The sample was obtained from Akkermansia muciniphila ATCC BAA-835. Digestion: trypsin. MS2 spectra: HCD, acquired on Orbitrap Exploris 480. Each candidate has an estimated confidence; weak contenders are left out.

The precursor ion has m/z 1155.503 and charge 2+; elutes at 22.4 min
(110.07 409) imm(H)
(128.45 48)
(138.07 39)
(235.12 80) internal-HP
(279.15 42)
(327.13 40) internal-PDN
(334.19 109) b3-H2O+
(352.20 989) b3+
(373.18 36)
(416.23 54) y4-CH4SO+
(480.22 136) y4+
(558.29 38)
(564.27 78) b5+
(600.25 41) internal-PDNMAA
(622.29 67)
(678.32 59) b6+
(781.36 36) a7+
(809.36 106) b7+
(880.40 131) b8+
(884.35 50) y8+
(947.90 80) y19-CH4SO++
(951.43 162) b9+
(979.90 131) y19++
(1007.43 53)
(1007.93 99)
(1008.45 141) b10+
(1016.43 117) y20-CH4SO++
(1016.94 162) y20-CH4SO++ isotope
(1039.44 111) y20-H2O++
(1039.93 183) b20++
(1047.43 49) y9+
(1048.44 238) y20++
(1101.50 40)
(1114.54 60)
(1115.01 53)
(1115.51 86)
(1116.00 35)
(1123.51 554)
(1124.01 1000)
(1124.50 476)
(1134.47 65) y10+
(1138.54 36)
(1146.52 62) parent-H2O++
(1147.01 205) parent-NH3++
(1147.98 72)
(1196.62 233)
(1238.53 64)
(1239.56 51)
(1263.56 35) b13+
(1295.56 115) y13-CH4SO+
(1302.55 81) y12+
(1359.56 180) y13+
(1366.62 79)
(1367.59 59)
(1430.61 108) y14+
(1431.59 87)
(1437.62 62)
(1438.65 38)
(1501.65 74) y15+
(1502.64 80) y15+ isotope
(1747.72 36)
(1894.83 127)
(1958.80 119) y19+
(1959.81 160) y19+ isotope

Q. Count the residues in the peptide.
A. 22 residues long.

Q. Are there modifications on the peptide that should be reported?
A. Yes (oxidation on M20).

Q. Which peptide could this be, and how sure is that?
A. {"TLHPDNMAAGPASYGMTDTM(+15.99)GR": "98%"}

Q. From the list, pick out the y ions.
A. y4, y8, y9, y10, y12, y13, y14, y15, y19 and y20.

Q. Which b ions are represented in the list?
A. b3, b5, b6, b7, b8, b9, b10, b13 and b20.

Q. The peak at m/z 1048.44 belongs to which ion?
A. m/z 1048.44: y20++, the last 20 residues (HPDNMAAGPASYGMTDTMGR), charge 2+.

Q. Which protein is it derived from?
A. GGGtGRT protein (Amuc_1903, B2UNK1), residues 265 to 286.